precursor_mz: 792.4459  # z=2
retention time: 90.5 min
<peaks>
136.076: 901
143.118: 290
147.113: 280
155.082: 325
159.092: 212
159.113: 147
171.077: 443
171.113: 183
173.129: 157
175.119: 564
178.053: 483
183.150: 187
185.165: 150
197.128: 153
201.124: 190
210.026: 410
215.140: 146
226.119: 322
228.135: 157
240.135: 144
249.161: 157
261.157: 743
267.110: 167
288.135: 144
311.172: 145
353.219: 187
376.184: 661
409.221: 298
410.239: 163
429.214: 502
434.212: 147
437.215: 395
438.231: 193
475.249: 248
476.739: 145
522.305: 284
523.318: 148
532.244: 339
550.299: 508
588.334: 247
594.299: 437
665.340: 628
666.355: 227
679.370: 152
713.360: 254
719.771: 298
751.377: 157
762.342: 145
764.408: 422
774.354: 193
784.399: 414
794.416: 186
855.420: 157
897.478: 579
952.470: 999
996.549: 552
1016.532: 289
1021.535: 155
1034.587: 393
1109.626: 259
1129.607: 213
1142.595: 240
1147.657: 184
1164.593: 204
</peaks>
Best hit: GLQ[Deamidated]HLYALVLVN[Deamidated]NK
Confidence: 0.75
Alternative assignments: GLQ[Deamidated]HLYALVLVNN[Deamidated]K (0.20)
The doubt is over which residue is modified.
Source protein: Biglycan (BGN, P21810)
Protein positions: 112-125
Taxon: Homo sapiens
Precursor neutral mass: 1582.877 Da
Marked peaks (first sequence): imm Y 136.076, a2 143.118, y1 147.113, b2 171.113, y2 261.157, y3 376.184, a4 409.221, b4 437.215, y4 475.249, a5 522.305, b5 550.299, y5 588.334, b6 713.360, b7 784.399, b8 897.478, b9 996.549, y9 1034.587, b10 1109.626, y10 1147.657

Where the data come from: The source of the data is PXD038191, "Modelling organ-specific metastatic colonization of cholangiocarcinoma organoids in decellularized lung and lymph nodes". Source organism: Homo sapiens. Digestion protease: trypsin. The measurements used Orbitrap Fusion Lumos as the mass spectrometer and HCD for fragmentation.